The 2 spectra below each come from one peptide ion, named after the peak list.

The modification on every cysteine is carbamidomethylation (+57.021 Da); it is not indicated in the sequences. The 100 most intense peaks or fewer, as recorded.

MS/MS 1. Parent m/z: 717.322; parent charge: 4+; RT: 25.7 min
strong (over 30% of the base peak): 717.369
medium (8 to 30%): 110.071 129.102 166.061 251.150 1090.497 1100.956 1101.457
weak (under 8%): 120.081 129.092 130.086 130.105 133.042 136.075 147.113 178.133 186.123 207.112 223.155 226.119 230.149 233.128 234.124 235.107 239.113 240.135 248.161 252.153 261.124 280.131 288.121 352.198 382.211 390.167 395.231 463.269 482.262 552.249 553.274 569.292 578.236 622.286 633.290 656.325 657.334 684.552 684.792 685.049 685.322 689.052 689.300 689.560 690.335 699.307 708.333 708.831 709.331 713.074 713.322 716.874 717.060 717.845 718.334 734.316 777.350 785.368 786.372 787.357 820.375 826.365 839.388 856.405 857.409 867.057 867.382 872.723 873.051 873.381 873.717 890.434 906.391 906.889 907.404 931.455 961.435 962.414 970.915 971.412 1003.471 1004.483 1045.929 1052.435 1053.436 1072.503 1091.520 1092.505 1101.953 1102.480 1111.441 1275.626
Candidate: IHTGEKPYECSECGKSFAESSSFTK (very strong, 99%)
Molecular formula: C122H184N32O44S2
Theoretical neutral mass: 2865.2586 Da
Matched intensity: 53%
Residues whose order the peaks leave open: G4-K6, S11-C13, G14-K15
Annotated peaks: 110.071 is immonium H, 120.081 is immonium F, 129.102 is y1-H2O, 130.086 is y1-NH3, 130.105 is y1-H2O M+1, 133.042 is immonium C(cam), 136.075 is immonium Y, 147.113 is y1, 186.123 is internal-GK, 207.112 is internal-SF-CO, 223.155 is a2, 230.149 is y2-H2O, 233.128 is internal-PY-CO, 235.107 is internal-SF, 239.113 is internal-HT, 248.161 is y2, 251.150 is b2, 252.153 is b2 M+1, 261.124 is internal-PY, 288.121 is internal-TGE, 352.198 is b3, 382.211 is b7^2, 390.167 is internal-PYE, 395.231 is y3, 482.262 is y4, 569.292 is y5, 656.325 is y6, 657.334 is y6 M+1, 689.052 is y24^4, 689.300 is y24^4 M+1, 713.074 is parent-NH3^4, 713.322 is parent-NH3^4 M+1, 734.316 is y19^3, 785.368 is y7, 786.372 is y7 M+1, 826.365 is y15^2, 839.388 is y8-NH3, 856.405 is y8, 857.409 is y8 M+1, 872.723 is y23^3, 873.051 is y23^3 M+1, 873.381 is y23^3 M+2, 873.717 is y23^3 M+3, 906.391 is y16^2, 906.889 is y16^2 M+1, 970.915 is y17^2, 971.412 is y17^2 M+1, 1003.471 is y9, 1004.483 is y9 M+1, 1052.435 is y18^2, 1072.503 is y10-H2O, 1090.497 is y10, 1100.956 is y19^2, 1101.457 is y19^2 M+1, 1101.953 is y19^2 M+2, 1275.626 is y12

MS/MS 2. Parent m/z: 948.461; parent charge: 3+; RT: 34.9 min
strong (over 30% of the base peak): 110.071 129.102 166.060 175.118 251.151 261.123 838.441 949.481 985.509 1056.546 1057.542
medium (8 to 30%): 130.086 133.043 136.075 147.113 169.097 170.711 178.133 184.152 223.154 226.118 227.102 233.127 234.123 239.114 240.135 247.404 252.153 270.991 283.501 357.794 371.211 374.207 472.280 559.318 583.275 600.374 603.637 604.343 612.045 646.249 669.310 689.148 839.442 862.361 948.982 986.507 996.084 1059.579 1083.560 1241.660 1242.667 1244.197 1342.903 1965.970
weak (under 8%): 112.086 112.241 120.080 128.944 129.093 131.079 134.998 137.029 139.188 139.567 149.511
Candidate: IHTGEKPYICNECGKAFSFGSALTR (strong, 90%)
Molecular formula: C124H191N35O38S2
Theoretical neutral mass: 2842.3531 Da
Matched intensity: 41%
Residues whose order the peaks leave open: I1-H2, T3-C13, G14-K15, S18-F19, G20-T24
Annotated peaks: 110.071 is immonium H, 112.086 is immonium R-NH3, 120.080 is immonium F, 133.043 is immonium C(cam), 136.075 is immonium Y, 175.118 is y1, 223.154 is a2, 251.151 is b2, 252.153 is b2 M+1, 374.207 is internal-PYI, 604.343 is y6, 838.441 is y8, 839.442 is y8 M+1, 985.509 is y9, 986.507 is y9 M+1, 1056.546 is y10, 1057.542 is y10 M+1, 1241.660 is y12, 1242.667 is y12 M+1

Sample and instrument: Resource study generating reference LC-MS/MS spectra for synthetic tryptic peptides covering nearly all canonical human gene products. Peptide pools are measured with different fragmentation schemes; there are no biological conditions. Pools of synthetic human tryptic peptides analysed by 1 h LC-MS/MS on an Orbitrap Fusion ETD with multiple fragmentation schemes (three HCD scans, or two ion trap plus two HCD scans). Experimental condition: run type: standard. Fragment ions were generated by HCD. The sample consists of synthetic peptides.